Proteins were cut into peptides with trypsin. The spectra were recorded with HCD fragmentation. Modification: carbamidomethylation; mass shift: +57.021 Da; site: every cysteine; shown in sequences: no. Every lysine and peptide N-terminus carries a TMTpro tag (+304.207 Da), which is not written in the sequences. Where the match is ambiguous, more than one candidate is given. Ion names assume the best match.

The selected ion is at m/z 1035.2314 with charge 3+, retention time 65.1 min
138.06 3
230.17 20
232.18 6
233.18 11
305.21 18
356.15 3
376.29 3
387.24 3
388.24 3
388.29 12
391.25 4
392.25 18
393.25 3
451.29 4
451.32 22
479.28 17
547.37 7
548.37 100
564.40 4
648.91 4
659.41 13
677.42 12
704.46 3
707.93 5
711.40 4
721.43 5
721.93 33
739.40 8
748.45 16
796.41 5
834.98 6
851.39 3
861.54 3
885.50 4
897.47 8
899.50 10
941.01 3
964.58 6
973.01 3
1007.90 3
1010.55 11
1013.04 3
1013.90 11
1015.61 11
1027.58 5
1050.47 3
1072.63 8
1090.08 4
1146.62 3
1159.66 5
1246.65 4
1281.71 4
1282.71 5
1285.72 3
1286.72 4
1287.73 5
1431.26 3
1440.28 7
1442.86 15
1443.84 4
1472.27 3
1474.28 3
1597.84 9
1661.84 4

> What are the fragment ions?
y1 +K (451.32) | y2 +P (548.37) | y3 +E (677.42) | y4 +A (748.45) | y5 +L (861.54) | y7 +PG (1015.61) | y8 +G (1072.63) | y9 +S (1159.66) | y13 (1661.84) | b1 +S (392.25) | b2 +S (479.28) | b4 +PY (739.40) | b5 +G (796.41) | b6 +T (897.47) | b7 +L (1010.55) | b8 +K (1442.86) | b8^2+ (721.93) | b10^2+ +PE (834.98) | b11^2+ +E (899.50) | b12^2+ +M(+15.99) (973.01) | y3-18 (659.41) | y13-64 (1597.84) | a2 (451.29) | a4 (711.40) | parent-64^3+ (1013.90) | PEE internal (356.15) | GTLK internal (704.46) | PYGTLK internal (964.58) | whole tag (305.21)

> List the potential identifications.
SSPYGTLKPEEM(+15.99)SGPGLAEPK
Match confidence: 99%

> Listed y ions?
y1, y2, y3, y4, y5, y7, y8, y9 and y13.